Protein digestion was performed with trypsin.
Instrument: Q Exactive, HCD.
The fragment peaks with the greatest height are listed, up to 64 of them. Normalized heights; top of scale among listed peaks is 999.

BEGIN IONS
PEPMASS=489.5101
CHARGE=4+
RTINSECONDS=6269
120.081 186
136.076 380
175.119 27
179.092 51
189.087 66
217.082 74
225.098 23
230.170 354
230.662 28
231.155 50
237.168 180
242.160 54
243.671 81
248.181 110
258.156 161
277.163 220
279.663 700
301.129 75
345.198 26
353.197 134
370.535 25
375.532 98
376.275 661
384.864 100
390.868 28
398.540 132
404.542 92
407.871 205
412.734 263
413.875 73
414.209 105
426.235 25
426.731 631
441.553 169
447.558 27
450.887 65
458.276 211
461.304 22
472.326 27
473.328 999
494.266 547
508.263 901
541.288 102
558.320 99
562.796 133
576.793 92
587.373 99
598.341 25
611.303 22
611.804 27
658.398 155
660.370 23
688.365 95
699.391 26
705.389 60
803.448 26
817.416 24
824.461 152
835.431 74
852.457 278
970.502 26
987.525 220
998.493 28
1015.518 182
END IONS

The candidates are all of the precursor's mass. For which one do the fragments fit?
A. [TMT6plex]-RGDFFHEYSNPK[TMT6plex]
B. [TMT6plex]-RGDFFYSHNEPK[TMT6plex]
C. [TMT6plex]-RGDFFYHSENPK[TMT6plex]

[TMT6plex]-RGDFFYHSENPK[TMT6plex], labeled C.

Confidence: 99%
Interpreted peaks:
- 120.08: imm. F
- 136.08: imm. Y
- 189.09: internal SE-28
- 217.08: internal SE
- 225.10: internal HS
- 230.17: intact tag
- 237.17: y2^2
- 279.66: b3^2
- 301.13: internal YH
- 353.20: b4^2
- 376.28: y1
- 384.86: b7^3
- 413.88: b8^3
- 414.21: b8^3 M+1
- 426.73: b5^2
- 473.33: y2
- 508.26: b6^2
- 541.29: b3-17
- 558.32: b3
- 576.79: b7^2
- 587.37: y3
- 611.30: b8-18^2
- 611.80: b8-18^2 M+1
- 688.37: b4-17
- 699.39: y4-17
- 705.39: b4
- 803.45: y5
- 824.46: a5
- 835.43: b5-17
- 852.46: b5
- 987.53: a6
- 998.49: b6-17
- 1015.52: b6